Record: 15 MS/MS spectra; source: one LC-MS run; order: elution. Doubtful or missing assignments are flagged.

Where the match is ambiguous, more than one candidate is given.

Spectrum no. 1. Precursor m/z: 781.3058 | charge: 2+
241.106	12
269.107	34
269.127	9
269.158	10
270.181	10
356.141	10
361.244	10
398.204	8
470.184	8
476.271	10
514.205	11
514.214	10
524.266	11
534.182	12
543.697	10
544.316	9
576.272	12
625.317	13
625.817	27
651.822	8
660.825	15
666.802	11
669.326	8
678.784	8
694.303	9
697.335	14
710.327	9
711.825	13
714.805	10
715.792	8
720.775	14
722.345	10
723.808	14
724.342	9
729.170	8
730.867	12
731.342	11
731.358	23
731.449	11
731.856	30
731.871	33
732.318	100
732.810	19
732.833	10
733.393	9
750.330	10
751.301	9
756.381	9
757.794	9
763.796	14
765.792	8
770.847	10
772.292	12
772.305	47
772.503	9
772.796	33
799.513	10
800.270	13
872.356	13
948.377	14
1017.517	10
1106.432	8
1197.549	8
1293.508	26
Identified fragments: {"269.107": "b2", "356.141": "b3", "361.244": "y3", "476.271": "y4", "514.205": "b5", "666.802": "y13-H3PO4++", "715.792": "y13++", "732.318": "prec-H3PO4++", "772.305": "prec-H2O++", "772.796": "prec-NH3++", "1293.508": "y12"}
Candidate sequences:
#1 MHSTGTGS[+79.9663]SC[+57.0215]DLTK (prob. 0.35)
#2 MHSTGTGSS[+79.9663]C[+57.0215]DLTK (prob. 0.25)
#3 MHSTGT[+79.9663]GSSC[+57.0215]DLTK (prob. 0.20)
#4 MHST[+79.9663]GTGSSC[+57.0215]DLTK (prob. 0.05)
Positional isomers that this scan does not fully resolve.

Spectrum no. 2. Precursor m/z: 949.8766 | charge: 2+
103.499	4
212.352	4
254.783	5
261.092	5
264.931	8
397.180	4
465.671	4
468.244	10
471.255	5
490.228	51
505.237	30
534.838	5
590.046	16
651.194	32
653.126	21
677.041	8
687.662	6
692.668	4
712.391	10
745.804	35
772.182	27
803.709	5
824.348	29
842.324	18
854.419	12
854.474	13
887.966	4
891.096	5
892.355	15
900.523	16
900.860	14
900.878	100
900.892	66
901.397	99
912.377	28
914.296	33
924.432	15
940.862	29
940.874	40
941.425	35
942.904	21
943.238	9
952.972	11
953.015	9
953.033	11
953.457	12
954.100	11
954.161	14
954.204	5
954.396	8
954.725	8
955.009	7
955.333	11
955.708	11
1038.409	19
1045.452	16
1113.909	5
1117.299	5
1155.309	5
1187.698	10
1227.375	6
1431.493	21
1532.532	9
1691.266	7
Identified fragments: {"468.244": "b4", "505.237": "y5", "900.892": "prec-H3PO4++", "901.397": "prec-H3PO4++ iso1", "940.874": "prec-H2O++", "1431.493": "y12"}
Candidate sequences:
#1 [-17.0265]-QKIDDRDS[+79.9663]DEEGASDR (prob. 0.60)

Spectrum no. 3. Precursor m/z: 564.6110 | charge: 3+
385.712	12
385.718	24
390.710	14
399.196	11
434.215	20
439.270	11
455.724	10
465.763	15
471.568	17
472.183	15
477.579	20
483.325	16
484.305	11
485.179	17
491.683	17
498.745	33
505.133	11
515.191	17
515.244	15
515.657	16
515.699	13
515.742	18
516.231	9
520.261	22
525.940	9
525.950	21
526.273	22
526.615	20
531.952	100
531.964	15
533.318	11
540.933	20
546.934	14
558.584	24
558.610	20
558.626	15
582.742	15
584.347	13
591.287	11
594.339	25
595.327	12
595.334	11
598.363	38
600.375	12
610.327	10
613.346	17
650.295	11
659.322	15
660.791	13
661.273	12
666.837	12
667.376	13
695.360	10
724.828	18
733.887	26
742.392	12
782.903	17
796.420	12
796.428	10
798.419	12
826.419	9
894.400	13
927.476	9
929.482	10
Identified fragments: {"390.710": "b6-H2O++", "455.724": "b7-NH3++", "498.745": "b8-H3PO4++", "531.952": "prec-H3PO4+++", "558.610": "prec-H2O+++", "582.742": "y9-NH3++", "594.339": "b5-H2O", "595.327": "b5-NH3", "598.363": "y5", "660.791": "b10++", "667.376": "y6-H3PO4", "724.828": "b11++", "796.420": "y7-H3PO4", "798.419": "b6", "894.400": "y7", "927.476": "b7"}
Candidate sequences:
#1 KRPETWES[+79.9663]PEKPK (prob. 0.90)
Calculated mass: 1690.8080 Da
Bonds covered: 5 of 12
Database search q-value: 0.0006

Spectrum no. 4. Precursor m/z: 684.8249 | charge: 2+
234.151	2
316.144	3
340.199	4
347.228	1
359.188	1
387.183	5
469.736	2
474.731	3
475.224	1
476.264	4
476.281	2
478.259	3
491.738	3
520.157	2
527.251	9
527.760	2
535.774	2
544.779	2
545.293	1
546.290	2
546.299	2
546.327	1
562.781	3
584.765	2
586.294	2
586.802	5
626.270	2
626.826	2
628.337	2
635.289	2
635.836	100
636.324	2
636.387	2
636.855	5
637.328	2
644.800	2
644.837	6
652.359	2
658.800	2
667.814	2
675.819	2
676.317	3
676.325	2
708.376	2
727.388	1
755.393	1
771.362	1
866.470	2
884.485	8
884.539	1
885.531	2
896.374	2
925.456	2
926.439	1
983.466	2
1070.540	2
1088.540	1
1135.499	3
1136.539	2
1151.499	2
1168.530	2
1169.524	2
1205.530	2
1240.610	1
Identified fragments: {"340.199": "int(PNK)", "347.228": "y3", "359.188": "a4", "387.183": "b4", "478.259": "y9-H3PO4++", "527.251": "y9++", "535.774": "y10-H3PO4++", "545.293": "y5-H3PO4", "562.781": "b11-H3PO4++", "584.765": "y10++", "586.294": "y11-H3PO4++", "635.289": "y11++", "635.836": "prec-H3PO4++", "675.819": "prec-H2O++", "676.317": "prec-H2O++ iso1", "676.325": "prec-H2O++ iso1", "771.362": "y6", "884.485": "y8-H3PO4", "1070.540": "y10-H3PO4", "1135.499": "b10", "1151.499": "y10-NH3", "1168.530": "y10", "1169.524": "y10 iso1"}
Candidate sequences:
#1 VTDAPNKS[+79.9663]EISK (prob. 0.99)
Calculated mass: 1367.6334 Da
Bonds covered: 7 of 11
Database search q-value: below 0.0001

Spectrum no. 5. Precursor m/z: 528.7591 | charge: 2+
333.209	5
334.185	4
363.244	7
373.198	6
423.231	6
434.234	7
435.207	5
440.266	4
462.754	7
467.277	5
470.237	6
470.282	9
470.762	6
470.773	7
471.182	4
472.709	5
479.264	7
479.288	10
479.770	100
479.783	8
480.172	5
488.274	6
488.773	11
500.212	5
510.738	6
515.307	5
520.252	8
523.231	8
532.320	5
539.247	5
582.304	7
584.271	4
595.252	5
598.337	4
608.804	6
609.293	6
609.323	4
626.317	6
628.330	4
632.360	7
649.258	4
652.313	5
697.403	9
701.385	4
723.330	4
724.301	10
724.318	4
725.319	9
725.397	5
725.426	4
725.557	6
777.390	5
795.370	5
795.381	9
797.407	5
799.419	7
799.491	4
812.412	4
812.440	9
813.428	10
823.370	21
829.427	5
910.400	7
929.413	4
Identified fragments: {"333.209": "y3", "440.266": "b4-H3PO4", "479.770": "prec-H3PO4++", "595.252": "b5", "626.317": "b6-H3PO4", "632.360": "y6", "701.385": "y7-H3PO4", "724.301": "b6", "725.397": "b7-H3PO4", "795.370": "a7", "823.370": "b7", "910.400": "b8"}
Candidate sequences:
#1 RTS[+79.9663]LGEVSK (prob. 0.80)
#2 RT[+79.9663]SLGEVSK (prob. 0.15)
Positional isomers that this scan does not fully resolve.

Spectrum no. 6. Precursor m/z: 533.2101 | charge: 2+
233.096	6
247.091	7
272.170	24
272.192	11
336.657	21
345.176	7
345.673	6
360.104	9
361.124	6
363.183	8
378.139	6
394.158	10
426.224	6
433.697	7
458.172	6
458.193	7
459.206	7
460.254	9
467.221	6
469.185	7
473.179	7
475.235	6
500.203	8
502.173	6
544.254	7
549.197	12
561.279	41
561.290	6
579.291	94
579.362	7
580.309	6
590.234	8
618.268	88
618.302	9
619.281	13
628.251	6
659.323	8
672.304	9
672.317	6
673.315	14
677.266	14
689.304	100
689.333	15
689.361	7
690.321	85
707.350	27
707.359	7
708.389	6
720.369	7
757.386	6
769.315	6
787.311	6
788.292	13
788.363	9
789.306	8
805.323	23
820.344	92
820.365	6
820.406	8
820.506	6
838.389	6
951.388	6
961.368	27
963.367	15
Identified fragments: {"233.096": "a2", "394.158": "y6-H2O++", "458.172": "b4-H2O", "579.291": "y5-H3PO4", "590.234": "y4", "677.266": "y5", "707.350": "y6-H3PO4", "787.311": "y6-H2O", "788.292": "y6-NH3", "805.323": "y6", "838.389": "y7-H3PO4"}
Candidate sequences:
#1 EMQSS[+79.9663]FTR (prob. 0.70)
#2 EMQSSFT[+79.9663]R (prob. 0.25)
Positional isomers that this scan does not fully resolve.
Likely also present: NMMAAC[+57.0215]DPR (2+, m/z 533.22): y2 272.170, y5 618.268, y6 689.304, y7 820.344, y8 951.388

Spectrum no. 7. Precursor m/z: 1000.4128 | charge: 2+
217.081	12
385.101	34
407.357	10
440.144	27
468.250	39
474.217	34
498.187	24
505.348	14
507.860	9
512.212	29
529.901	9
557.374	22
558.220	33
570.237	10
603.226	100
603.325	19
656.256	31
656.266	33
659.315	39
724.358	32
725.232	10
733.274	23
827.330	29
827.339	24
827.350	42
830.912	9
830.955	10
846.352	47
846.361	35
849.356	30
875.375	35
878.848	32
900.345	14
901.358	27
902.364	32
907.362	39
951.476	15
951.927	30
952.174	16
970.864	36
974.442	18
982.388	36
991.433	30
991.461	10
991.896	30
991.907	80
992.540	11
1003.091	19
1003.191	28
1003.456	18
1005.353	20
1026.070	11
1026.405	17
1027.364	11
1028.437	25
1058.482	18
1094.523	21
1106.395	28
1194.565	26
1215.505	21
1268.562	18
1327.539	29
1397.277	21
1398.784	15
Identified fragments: {"512.212": "y4", "603.226": "b6", "656.266": "y6", "827.339": "b8-H2O", "878.848": "y15++", "907.362": "y16++", "991.896": "prec-NH3++", "1215.505": "b11", "1268.562": "y11", "1327.539": "b12-NH3"}
Candidate sequences:
#1 SVGDDEELQQNESGTS[+79.9663]PK (prob. 0.70)
#2 SVGDDEELQQNESGT[+79.9663]SPK (prob. 0.15)
Positional isomers that this scan does not fully resolve.

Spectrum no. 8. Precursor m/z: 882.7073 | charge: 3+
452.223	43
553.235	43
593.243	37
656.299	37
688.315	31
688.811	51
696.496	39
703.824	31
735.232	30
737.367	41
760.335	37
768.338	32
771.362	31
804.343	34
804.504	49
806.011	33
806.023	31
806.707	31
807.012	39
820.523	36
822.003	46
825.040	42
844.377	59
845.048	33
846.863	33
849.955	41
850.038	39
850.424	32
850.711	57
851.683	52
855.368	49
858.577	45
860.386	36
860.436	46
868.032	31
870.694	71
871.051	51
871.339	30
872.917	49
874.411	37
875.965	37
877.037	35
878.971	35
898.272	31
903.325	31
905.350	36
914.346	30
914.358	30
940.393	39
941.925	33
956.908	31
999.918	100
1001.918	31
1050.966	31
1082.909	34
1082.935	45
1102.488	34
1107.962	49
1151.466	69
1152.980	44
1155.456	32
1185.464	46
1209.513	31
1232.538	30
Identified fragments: {"553.235": "y10++", "804.343": "b9-H3PO4", "850.038": "prec-H3PO4+++", "877.037": "prec-NH3+++", "940.393": "b19++", "999.918": "y19++", "1102.488": "y22-H3PO4++", "1107.962": "y21++", "1151.466": "b23++", "1152.980": "b24-H3PO4++", "1185.464": "b12"}
Candidate sequences:
#1 GSSLSSESS[+79.9663]PVSSPATNHSS[+79.9663]PASTPK (prob. 0.15)
#2 GSSLSSESSPVSS[+79.9663]PATNHSS[+79.9663]PASTPK (prob. 0.10)
#3 GSSLSSESSPVSSPATNHS[+79.9663]S[+79.9663]PASTPK (prob. 0.05)
#4 GSSLSSESSPVSSPATNHSS[+79.9663]PAST[+79.9663]PK (prob. 0.05)
Positional isomers that this scan does not fully resolve.

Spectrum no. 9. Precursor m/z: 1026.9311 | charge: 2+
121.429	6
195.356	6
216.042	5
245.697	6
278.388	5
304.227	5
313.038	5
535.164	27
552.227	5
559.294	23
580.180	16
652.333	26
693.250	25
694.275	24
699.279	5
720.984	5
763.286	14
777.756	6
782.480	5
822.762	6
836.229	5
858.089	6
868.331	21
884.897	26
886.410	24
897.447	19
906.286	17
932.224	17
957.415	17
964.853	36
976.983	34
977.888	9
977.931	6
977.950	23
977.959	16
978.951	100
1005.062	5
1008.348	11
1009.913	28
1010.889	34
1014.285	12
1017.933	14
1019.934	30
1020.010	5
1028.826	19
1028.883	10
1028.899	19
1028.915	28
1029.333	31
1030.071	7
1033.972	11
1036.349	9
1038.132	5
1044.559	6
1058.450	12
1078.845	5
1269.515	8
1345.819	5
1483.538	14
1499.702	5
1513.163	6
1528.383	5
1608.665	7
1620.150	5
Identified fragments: {"580.180": "b5", "652.333": "y6", "693.250": "b6", "886.410": "y18++", "897.447": "y9", "977.950": "prec-H3PO4++", "1017.933": "prec-H2O++", "1058.450": "b11-H3PO4", "1483.538": "b15-NH3"}
Candidate sequences:
#1 NS[+79.9663]PSNLSSSSDTGSVGGTYR (prob. 0.85)
Calculated mass: 2051.8433 Da
Bonds covered: 5 of 19
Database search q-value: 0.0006

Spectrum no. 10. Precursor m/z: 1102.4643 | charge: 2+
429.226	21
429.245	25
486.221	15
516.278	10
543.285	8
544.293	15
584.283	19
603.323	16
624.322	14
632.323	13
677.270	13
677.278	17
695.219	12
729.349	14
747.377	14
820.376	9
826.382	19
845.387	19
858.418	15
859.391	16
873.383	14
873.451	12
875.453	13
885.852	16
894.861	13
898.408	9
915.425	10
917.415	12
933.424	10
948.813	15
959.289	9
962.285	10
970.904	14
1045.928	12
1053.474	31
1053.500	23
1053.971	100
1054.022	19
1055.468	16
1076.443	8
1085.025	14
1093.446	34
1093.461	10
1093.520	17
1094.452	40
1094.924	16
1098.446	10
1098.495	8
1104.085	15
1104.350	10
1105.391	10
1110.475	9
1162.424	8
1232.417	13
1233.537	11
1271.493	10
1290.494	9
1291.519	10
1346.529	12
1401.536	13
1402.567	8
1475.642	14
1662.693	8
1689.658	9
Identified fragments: {"429.245": "y4", "543.285": "y5", "729.349": "y7", "845.387": "y18-H3PO4++", "873.383": "b10-H3PO4", "885.852": "y18-NH3++", "915.425": "y9", "1045.928": "y21++", "1053.474": "prec-H3PO4++", "1093.461": "prec-H2O++", "1233.537": "y12", "1271.493": "b13-H2O", "1346.529": "b14"}
Candidate sequences:
#1 LSSEVSGS[+79.9663]GSGNFGEEGNPQGK (prob. 0.25)
#2 LSSEVSGSGS[+79.9663]GNFGEEGNPQGK (prob. 0.25)
#3 LSSEVS[+79.9663]GSGSGNFGEEGNPQGK (prob. 0.25)
#4 LSS[+79.9663]EVSGSGSGNFGEEGNPQGK (prob. 0.05)
Positional isomers that this scan does not fully resolve.

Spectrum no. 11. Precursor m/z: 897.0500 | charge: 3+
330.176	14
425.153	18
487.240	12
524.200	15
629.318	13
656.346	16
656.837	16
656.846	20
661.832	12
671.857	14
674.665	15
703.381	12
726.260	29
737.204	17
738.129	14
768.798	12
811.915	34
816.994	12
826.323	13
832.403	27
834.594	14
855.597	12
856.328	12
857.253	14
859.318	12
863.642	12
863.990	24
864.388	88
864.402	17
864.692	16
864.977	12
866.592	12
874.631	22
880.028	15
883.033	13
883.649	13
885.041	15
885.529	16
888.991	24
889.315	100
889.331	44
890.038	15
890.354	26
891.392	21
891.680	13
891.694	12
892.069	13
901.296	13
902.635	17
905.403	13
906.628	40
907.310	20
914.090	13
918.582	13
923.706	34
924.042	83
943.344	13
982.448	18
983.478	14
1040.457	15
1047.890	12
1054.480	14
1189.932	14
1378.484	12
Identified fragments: {"425.153": "b3", "656.346": "y12++", "656.846": "y12++ iso1", "703.381": "y7", "726.260": "b5", "811.915": "y15++", "832.403": "y8", "864.388": "prec-H3PO4+++", "891.392": "prec-NH3+++", "982.448": "y18++", "1378.484": "b11"}
Candidate sequences:
#1 TRS[+79.9663]WDSSS[+79.9663]PVDRPEPEAASPTTR (prob. 0.55)
#2 T[+79.9663]RSWDSSS[+79.9663]PVDRPEPEAASPTTR (prob. 0.15)
#3 TRS[+79.9663]WDS[+79.9663]SSPVDRPEPEAASPTTR (prob. 0.10)
#4 TRS[+79.9663]WDSS[+79.9663]SPVDRPEPEAASPTTR (prob. 0.05)
Positional isomers that this scan does not fully resolve.

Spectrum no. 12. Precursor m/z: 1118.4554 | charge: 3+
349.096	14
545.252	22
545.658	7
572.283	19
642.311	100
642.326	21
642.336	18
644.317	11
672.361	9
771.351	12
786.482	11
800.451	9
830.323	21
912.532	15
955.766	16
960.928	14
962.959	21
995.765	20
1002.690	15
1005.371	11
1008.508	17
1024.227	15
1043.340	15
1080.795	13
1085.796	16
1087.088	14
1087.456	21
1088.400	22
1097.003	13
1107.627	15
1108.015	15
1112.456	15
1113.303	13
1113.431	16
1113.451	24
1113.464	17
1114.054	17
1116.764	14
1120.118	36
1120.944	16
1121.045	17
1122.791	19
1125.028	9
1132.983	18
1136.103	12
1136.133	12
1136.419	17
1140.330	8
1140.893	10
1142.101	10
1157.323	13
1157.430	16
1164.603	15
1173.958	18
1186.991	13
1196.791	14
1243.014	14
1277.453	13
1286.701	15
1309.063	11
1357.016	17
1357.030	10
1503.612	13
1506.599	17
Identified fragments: {"545.252": "y5", "642.311": "y6", "672.361": "b7", "771.351": "y7", "800.451": "b8", "1005.371": "y17++", "1085.796": "prec-H3PO4+++", "1112.456": "prec-H2O+++", "1113.464": "b21++", "1140.893": "y19-H2O++", "1243.014": "b23-H3PO4++", "1277.453": "y22++"}
Candidate sequences:
#1 ITETGAVKPTGEC[+57.0215]SGEQS[+79.9663]PDTNY[+79.9663]EPPGEDK (prob. 0.25)
#2 ITETGAVKPTGEC[+57.0215]SGEQS[+79.9663]PDT[+79.9663]NYEPPGEDK (prob. 0.10)
#3 ITETGAVKPTGEC[+57.0215]S[+79.9663]GEQS[+79.9663]PDTNYEPPGEDK (prob. 0.10)
#4 ITETGAVKPTGEC[+57.0215]SGEQSPDT[+79.9663]NY[+79.9663]EPPGEDK (prob. 0.05)
Positional isomers that this scan does not fully resolve.

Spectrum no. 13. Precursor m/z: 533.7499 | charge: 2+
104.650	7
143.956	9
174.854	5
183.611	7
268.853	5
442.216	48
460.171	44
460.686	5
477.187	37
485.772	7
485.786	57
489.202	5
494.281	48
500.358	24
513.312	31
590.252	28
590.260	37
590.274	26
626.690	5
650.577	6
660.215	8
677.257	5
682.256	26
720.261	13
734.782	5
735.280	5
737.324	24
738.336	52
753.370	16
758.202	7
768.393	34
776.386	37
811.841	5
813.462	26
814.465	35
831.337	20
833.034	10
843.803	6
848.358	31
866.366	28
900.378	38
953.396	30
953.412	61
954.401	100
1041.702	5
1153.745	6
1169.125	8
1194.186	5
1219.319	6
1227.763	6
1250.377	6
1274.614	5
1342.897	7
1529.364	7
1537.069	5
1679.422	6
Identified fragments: {"590.260": "y4", "737.324": "y5", "848.358": "y6-H2O", "866.366": "y6", "953.396": "y7"}
Candidate sequences:
#1 LSEFIY[+79.9663]SK (prob. 0.55)
#2 LSEFIYS[+79.9663]K (prob. 0.35)
Positional isomers that this scan does not fully resolve.

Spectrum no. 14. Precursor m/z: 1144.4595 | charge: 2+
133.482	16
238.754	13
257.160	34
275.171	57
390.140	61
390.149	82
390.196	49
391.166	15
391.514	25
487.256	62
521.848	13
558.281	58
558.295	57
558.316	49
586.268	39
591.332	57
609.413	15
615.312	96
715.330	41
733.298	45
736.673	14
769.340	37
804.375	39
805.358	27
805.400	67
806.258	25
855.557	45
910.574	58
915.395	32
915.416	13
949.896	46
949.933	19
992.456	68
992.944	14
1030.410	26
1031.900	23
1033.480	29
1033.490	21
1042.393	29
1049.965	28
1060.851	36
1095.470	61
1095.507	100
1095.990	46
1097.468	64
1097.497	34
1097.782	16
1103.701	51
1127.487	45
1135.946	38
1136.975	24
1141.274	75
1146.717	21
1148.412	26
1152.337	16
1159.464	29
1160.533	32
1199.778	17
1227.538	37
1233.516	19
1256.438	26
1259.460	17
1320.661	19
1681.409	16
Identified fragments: {"257.160": "y2-H2O", "275.171": "y2", "390.140": "b3", "390.196": "y3", "487.256": "y4", "558.295": "y5", "586.268": "b5", "615.312": "y6", "715.330": "b6-H2O", "804.375": "b7", "915.395": "b8-H2O", "949.896": "y17++", "1095.470": "prec-H3PO4++", "1135.946": "prec-NH3++", "1256.438": "y11"}
Candidate sequences:
#1 TQC[+57.0215]PVFAEVGC[+57.0215]S[+79.9663]PC[+57.0215]GAPDQK (prob. 0.90)
Calculated mass: 2286.9109 Da
Bonds covered: 9 of 19
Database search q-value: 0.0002

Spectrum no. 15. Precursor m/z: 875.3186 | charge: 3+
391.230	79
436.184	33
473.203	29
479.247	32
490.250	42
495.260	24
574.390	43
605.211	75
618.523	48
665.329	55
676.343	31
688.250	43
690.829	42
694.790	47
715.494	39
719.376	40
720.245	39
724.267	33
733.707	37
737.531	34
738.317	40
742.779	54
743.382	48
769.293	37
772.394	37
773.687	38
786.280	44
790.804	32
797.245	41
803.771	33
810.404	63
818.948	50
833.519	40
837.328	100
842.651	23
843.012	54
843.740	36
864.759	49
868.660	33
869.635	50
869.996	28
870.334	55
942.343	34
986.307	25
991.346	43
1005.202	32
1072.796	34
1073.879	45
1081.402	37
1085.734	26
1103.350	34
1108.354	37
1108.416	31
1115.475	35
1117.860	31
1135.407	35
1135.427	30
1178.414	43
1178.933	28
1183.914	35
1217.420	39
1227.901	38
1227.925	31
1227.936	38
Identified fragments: {"391.230": "y3", "605.211": "b11-H3PO4++", "742.779": "y12++", "842.651": "prec-H3PO4+++", "869.635": "prec-NH3+++", "1073.879": "y17++", "1108.354": "b19-H2O++", "1115.475": "y9", "1178.414": "y20-H3PO4++", "1183.914": "y19++"}
Candidate sequences:
#1 AVSGYQS[+79.9663]HDDS[+79.9663]SDNSEC[+57.0215]SFPFK (prob. 0.10)
#2 AVSGYQSHDDS[+79.9663]SDNSEC[+57.0215]S[+79.9663]FPFK (prob. 0.10)
#3 AVSGYQSHDDSS[+79.9663]DNSEC[+57.0215]S[+79.9663]FPFK (prob. 0.10)
#4 AVSGY[+79.9663]QS[+79.9663]HDDSSDNSEC[+57.0215]SFPFK (prob. 0.05)
Positional isomers that this scan does not fully resolve.

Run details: Sample origin: Homo sapiens. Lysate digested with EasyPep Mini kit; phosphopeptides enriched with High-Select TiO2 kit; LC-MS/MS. The digestion used trypsin.